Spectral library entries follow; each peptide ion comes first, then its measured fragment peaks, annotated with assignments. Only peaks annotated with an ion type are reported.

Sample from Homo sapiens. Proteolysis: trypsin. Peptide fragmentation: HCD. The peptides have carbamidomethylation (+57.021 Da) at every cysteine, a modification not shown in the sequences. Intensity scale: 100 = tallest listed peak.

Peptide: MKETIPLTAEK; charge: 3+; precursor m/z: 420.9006
129.102 [38.3] "y1-H2O+";
130.086 [13.9] "y1-NH3+";
147.113 [23.9] "y1+";
173.092 [9.4] "TA internal";
183.149 [31.9] "IP-CO internal";
211.144 [14.6] "IP internal";
258.145 [14.6] "y2-H2O+";
260.142 [8.8] "b2+";
276.155 [15.4] "y2+";
312.192 [11.7] "TIP internal";
320.687 [14.7] "y6-H2O++";
329.692 [78.7] "y6++";
347.192 [20.2] "y3+";
383.230 [9.6] "PLTA internal";
448.240 [84.9] "y4+";
490.232 [13.0] "b4+";
543.311 [9.0] "y5-H2O+";
556.319 [13.1] "y10-H2O++";
561.325 [42.0] "y5+";
603.316 [14.6] "b5+";
640.365 [13.2] "y6-H2O+";
658.377 [100.0] "y6+"
Confidence: confident, 99%